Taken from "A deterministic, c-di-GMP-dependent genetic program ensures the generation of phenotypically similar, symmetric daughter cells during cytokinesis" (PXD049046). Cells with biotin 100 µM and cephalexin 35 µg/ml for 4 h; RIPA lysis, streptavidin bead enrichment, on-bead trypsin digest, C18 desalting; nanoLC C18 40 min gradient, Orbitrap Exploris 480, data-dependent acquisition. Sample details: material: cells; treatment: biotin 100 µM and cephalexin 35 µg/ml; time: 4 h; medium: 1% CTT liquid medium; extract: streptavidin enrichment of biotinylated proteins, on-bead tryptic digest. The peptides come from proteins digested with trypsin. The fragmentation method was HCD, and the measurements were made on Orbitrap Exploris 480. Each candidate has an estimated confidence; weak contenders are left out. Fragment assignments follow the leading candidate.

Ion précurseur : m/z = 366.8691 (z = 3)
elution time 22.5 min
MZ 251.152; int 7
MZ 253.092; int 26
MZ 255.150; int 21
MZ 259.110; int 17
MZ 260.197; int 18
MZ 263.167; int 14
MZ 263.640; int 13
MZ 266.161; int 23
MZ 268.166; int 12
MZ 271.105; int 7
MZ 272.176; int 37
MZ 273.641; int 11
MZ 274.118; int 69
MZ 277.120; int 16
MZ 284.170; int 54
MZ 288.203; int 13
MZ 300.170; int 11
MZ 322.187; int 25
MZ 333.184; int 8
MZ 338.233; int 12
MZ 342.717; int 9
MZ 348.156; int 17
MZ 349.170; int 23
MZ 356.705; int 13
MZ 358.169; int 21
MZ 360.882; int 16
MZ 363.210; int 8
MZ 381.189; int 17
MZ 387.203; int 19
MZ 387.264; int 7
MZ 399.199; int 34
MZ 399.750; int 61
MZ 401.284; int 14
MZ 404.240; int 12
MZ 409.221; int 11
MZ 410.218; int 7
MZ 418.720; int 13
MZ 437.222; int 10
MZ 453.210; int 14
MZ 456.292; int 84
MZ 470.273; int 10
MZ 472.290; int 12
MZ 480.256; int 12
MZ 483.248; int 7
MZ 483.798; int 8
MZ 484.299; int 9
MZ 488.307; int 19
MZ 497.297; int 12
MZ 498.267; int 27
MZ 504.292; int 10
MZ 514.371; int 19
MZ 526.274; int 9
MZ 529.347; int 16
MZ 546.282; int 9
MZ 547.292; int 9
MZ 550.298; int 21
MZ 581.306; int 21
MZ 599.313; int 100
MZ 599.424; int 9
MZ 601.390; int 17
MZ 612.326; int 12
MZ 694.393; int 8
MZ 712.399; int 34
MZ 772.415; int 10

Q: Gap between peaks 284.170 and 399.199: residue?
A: The two peaks differ by 115.029; this matches aspartate (D), residue mass 115.027.

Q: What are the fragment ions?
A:
ion	m/z
y(2)-18	266.16
b(2)	274.12
y(2)	284.17
y(6)^2	356.71
y(3)-18	381.19
b(3)	387.20
y(3)	399.20
y(7)-18^2	404.24
int TVDH	453.21
y(4)-18	480.26
y(4)	498.27
y(5)-18	581.31
y(5)	599.31
y(6)-18	694.39
y(6)	712.40

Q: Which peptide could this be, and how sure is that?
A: {"SWLLTVDHK": "high, 99%"}